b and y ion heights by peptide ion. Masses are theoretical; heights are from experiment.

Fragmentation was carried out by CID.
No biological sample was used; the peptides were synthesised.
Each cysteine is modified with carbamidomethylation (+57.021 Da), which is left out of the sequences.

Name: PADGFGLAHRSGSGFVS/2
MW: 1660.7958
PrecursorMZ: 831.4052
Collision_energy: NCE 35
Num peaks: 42
284.124 35 b3
341.146 14 b4
352.187 3 y3
409.208 5 y4
467.230 4 y9^2+
488.214 21 b5
496.240 6 y5
502.749 3 y10^2+
511.762 5 b10^2+
545.235 14 b6
553.262 13 y6
555.278 9 b11^2+
559.291 8 y11^2+
587.802 60 y12^2+
627.305 46 b13^2+
640.294 46 y7
655.815 71 b14^2+
658.320 31 b7
661.336 17 y13^2+
689.847 386 y14^2+
729.350 659 b15^2+
729.357 659 b8
747.360 190 y15^2+
778.884 999 b16^2+
782.879 66 y16^2+
796.395 141 y8
866.416 71 b9
933.454 175 y9
1004.491 181 y10
1022.517 79 b10
1109.549 21 b11
1117.575 46 y11
1166.570 18 b12
1174.596 128 y12
1253.602 4 b13
1310.624 5 b14
1321.665 18 y13
1378.686 35 y14
1457.692 5 b15
1493.713 10 y15
1556.760 1 b16
1564.750 3 y16

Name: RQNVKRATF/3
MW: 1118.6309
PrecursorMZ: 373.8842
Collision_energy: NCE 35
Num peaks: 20
166.086 451 y1
200.109 37 b3^2+
249.643 32 b4^2+
267.134 100 y2
285.167 244 b2
311.687 155 y5^2+
338.171 44 y3
361.221 477 y6^2+
391.741 273 b6^2+
399.210 999 b3
418.243 33 y7^2+
427.259 146 b7^2+
477.783 616 b8^2+
482.272 49 y8^2+
494.272 543 y4
498.278 333 b4
622.367 718 y5
626.373 15 b5
721.436 41 y6
835.478 15 y7

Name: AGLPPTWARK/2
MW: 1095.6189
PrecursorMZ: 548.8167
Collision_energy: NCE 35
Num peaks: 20
242.150 15 b3
303.214 5 y2
331.193 7 y5^2+
339.203 8 b4
374.251 13 y3
379.719 23 y6^2+
428.245 999 y7^2+
436.255 5 b5
475.764 20 b9^2+
484.787 51 y8^2+
513.298 17 y9^2+
537.303 11 b6
560.330 12 y4
661.378 10 y5
723.382 9 b7
758.431 77 y6
794.420 7 b8
855.484 121 y7
950.521 16 b9
968.568 9 y8

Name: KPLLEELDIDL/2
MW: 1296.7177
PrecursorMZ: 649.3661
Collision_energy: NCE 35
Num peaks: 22
226.155 10 b2
247.129 199 y2
339.239 22 b3
360.213 33 y3
412.250 3 b7^2+
452.323 71 b4
469.763 48 b8^2+
475.240 27 y4
526.305 111 b9^2+
581.366 70 b5
583.819 999 b10^2+
588.324 24 y5
710.408 48 b6
717.367 27 y6
823.492 134 b7
846.409 27 y7
938.519 202 b8
959.493 13 y8
1051.603 629 b9
1072.577 10 y9
1166.630 152 b10
1169.630 6 y10

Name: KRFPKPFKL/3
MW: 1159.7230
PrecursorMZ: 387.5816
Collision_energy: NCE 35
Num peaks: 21
132.102 139 y1
143.105 1 b2^2+
252.663 311 y4^2+
260.197 74 y2
265.166 13 b4^2+
285.203 27 b2
329.213 800 b5^2+
365.237 42 y6^2+
377.740 23 b6^2+
407.265 28 y3
432.272 18 b3
438.771 17 y7^2+
451.274 218 b7^2+
504.318 659 y4
515.321 999 b8^2+
529.325 106 b4
632.413 6 y5
657.419 128 b5
729.466 3 y6
754.472 3 b6
901.541 23 b7

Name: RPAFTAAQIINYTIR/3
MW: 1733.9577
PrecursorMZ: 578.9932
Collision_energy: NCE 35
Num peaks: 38
175.119 56 y1
195.129 4 y3^2+
254.161 14 b2
287.161 9 b5^2+
288.203 105 y2
325.198 12 b3
333.682 22 y5^2+
358.198 144 b7^2+
389.251 160 y3
390.224 134 y6^2+
422.227 341 b8^2+
446.766 79 y7^2+
472.267 51 b4
478.769 999 b9^2+
535.311 585 b10^2+
546.314 115 y9^2+
552.314 325 y4
573.314 226 b5
592.333 150 b11^2+
632.356 20 y11^2+
644.352 88 b6
666.357 511 y5
673.864 229 b12^2+
705.891 58 y12^2+
715.389 175 b7
724.388 165 b13^2+
741.409 43 y13^2+
779.441 502 y6
780.930 294 b14^2+
843.447 253 b8
892.525 161 y7
956.531 117 b9
1020.584 20 y8
1069.615 19 b10
1091.621 1 y9
1162.658 4 y10
1183.658 2 b11
1447.769 1 b13

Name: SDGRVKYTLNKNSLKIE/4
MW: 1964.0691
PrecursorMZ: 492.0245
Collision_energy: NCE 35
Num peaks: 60
148.060 42 y1
195.123 5 y3^2+
203.066 38 b2
208.598 6 b4^2+
215.122 9 b6^3+
258.132 4 b5^2+
260.088 4 b3
261.145 39 y2
269.477 5 b7^3+
277.836 1 y7^3+
295.181 12 y5^2+
322.180 35 b6^2+
340.854 18 b9^3+
352.203 38 y6^2+
353.545 14 y9^3+
378.868 18 b10^3+
389.239 76 y3
403.711 132 b7^2+
416.189 192 b4
416.250 192 y7^2+
421.567 45 b11^3+
441.582 999 y11^3+
454.235 239 b8^2+
459.581 151 b12^3+
473.272 84 y8^2+
488.592 1 b13^3+
502.324 79 y4
510.777 40 b9^2+
515.257 50 b5
517.303 32 y13^3+
526.286 19 b14^3+
529.814 102 y9^2+
567.799 41 b10^2+
568.985 165 b15^3+
569.337 165 y14^3+
580.338 125 y10^2+
588.344 304 y15^3+
589.356 235 y5
606.679 241 b16^3+
626.686 142 y16^3+
631.846 247 b11^2+
643.352 134 b6
661.869 160 y11^2+
688.868 32 b12^2+
703.398 106 y6
732.384 5 b13^2+
775.451 4 y13^2+
788.926 33 b14^2+
806.416 7 b7
831.493 8 y7
852.973 15 b15^2+
853.502 15 y14^2+
907.463 3 b8
909.515 1 b16^2+
939.526 1 y16^2+
945.536 6 y8
1020.547 6 b9
1058.620 1 y9
1134.590 2 b10
1159.668 1 y10

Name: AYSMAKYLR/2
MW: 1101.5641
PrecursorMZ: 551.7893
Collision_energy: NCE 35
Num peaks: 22
175.119 43 y1
235.108 101 b2
288.203 48 y2
290.184 26 y4^2+
322.140 136 b3
325.703 34 y5^2+
391.223 96 y6^2+
408.191 16 b7^2+
434.739 999 y7^2+
451.266 310 y3
453.180 23 b4
464.733 3 b8^2+
516.271 299 y8^2+
524.217 63 b5
579.361 306 y4
650.398 425 y5
652.312 22 b6
781.439 225 y6
815.376 37 b7
868.471 599 y7
928.460 66 b8
1031.534 5 y8